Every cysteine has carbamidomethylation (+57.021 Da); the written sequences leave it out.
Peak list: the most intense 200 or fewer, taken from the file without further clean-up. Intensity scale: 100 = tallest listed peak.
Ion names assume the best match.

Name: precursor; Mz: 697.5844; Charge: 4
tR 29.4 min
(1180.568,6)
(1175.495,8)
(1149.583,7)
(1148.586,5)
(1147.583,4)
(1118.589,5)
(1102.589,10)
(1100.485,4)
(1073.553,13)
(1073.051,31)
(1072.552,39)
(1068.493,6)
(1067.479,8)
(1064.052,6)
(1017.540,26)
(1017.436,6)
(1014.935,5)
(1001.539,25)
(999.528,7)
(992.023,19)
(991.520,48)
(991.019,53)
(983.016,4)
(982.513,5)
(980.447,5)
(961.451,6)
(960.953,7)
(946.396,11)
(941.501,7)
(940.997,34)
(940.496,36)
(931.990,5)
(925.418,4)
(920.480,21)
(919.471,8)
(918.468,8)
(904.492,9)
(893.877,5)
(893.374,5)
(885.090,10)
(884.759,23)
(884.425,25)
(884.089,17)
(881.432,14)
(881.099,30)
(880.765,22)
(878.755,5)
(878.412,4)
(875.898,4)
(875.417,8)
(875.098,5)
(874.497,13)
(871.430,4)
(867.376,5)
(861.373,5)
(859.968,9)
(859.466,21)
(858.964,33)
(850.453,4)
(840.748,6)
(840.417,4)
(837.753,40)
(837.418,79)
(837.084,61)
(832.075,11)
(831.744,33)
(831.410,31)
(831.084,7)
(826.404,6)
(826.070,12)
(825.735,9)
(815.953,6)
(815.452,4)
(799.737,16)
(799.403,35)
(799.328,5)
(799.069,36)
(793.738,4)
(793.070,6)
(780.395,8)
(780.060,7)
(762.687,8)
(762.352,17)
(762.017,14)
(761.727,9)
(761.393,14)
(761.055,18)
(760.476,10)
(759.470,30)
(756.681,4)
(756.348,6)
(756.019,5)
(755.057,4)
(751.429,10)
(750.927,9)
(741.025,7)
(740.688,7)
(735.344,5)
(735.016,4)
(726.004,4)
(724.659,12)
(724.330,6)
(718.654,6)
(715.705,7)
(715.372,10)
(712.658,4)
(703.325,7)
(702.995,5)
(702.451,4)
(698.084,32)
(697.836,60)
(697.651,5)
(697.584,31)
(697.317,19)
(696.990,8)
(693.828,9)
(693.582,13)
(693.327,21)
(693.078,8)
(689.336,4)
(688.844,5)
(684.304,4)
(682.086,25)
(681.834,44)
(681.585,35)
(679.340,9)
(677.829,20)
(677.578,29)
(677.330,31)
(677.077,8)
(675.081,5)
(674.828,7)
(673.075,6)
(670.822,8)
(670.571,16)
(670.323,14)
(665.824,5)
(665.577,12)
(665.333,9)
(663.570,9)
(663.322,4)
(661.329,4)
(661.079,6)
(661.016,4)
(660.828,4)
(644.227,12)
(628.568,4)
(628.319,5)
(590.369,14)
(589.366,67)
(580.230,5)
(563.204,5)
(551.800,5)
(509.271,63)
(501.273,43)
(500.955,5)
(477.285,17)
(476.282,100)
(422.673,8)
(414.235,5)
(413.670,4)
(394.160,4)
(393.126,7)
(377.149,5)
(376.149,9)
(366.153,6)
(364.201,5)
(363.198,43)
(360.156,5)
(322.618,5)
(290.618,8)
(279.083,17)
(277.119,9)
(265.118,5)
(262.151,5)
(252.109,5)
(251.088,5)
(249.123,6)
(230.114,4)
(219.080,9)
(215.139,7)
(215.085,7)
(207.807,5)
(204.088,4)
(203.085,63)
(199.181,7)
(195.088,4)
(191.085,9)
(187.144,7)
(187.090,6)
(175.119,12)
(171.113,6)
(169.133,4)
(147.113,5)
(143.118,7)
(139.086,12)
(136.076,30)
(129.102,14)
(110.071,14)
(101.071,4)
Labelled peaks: 110.071: imm H, 136.076: imm Y, 143.118: internal GL-CO, 171.113: internal GL, 175.119: y_1, 187.144: internal LT-CO, 195.088: internal GH, 215.085: b_2-CH4SO, 215.139: internal LT, 251.088: a_2, 252.109: internal GGH, 262.151: y_2, 265.118: internal YT, 279.083: b_2, 322.618: b_6++, 363.198: y_3, 364.201: y_3 13C, 366.153: internal NGGH, 393.126: b_3, 414.235: internal KDGL, 476.282: y_4, 477.285: y_4 13C, 500.955: y_13+++, 580.230: b_6-CH4SO, 589.366: y_5, 590.369: y_5 13C, 644.227: b_6, 660.828: y_23++++, 661.016: y_17+++, 661.079: y_23++++ 13C, 661.329: y_23++++ 13C2, 681.585: prec-CH4SO++++, 681.834: prec-CH4SO++++ 13C, 682.086: prec-CH4SO++++ 13C2, 693.078: prec-H2O++++, 693.327: prec-NH3++++, 693.582: prec-NH3++++ 13C, 693.828: prec-NH3++++ 13C2, 697.584: prec++++, 697.836: prec++++ 13C, 698.084: prec++++ 13C2, 702.451: y_6, 715.372: y_18+++, 715.705: y_18+++ 13C, 750.927: y_13++, 751.429: y_13++ 13C, 759.470: y_7, 760.476: y_7 13C, 761.055: y_19+++, 761.393: y_19+++ 13C, 761.727: y_19+++ 13C2, 780.060: y_20+++, 780.395: y_20+++ 13C, 799.069: y_21+++, 799.403: y_21+++ 13C, 799.737: y_21+++ 13C2, 815.452: y_14++, 815.953: y_14++ 13C, 837.084: y_22+++, 837.418: y_22+++ 13C, 837.753: y_22+++ 13C2, 850.453: y_15-NH3++, 858.964: y_15++, 859.466: y_15++ 13C, 859.968: y_15++ 13C2, 874.497: y_8, 880.765: y_23+++, 881.099: y_23+++ 13C, 881.432: y_23+++ 13C2, 893.374: b_15++, 893.877: b_15++ 13C, 931.990: y_16-NH3++, 940.496: y_16++, 940.997: y_16++ 13C, 941.501: y_16++ 13C2, 982.513: y_17-NH3++, 983.016: y_17-NH3++ 13C, 991.019: y_17++, 991.520: y_17++ 13C, 992.023: y_17++ 13C2, 1014.935: b_17++, 1072.552: y_18++, 1073.051: y_18++ 13C, 1073.553: y_18++ 13C2
Possible peptides:
* M[Oxidation]MNGGHYTYSENRVEKDGLILTSR	tentative
* MM[Oxidation]NGGHYTYSENRVEKDGLILTSR	tentative
Source protein: Parkinson disease protein 7 (PARK7, Q99497) | Neutral mass: 2786.308 Da

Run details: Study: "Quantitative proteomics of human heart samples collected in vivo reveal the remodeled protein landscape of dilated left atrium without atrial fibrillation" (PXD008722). Species of origin: Homo sapiens. The sample: material: right atrium biopsy; clinical group: mitral valve regurgitation; fraction: 8. Protease used: trypsin. Instrument: Q Exactive, HCD.